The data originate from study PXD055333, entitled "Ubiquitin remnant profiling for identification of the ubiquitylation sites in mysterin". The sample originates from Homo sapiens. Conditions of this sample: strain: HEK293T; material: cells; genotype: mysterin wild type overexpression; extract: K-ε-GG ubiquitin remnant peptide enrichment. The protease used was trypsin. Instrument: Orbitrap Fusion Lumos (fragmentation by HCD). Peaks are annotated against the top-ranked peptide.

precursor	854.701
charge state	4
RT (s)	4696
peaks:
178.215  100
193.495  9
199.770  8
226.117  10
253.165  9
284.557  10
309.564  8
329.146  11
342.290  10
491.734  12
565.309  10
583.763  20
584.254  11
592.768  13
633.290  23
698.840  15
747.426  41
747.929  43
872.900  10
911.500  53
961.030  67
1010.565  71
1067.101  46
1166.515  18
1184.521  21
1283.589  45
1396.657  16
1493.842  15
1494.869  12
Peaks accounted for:
1493.842  y12
747.426  y12++
911.500  y15++
961.030  y16++
1010.565  y17++
1067.101  y18++
491.734  b9++
1184.521  b11
592.768  b11++
1283.589  b12
698.840  b13++
1166.515  b11-H2O
583.763  b11-H2O++
584.254  b11-NH3++
633.290  b12-H2O++
329.146  internal QEA
747.929  y12++ iso1
Leading candidate: DRPQEADGIDSVIVVDNVPQVGPDRLEK[GG]LK (low); or DRPQEADGIDSVIVVDNVPQVGPDRLEKLK[GG] (very low)
Neutral mass: 3414.775 Da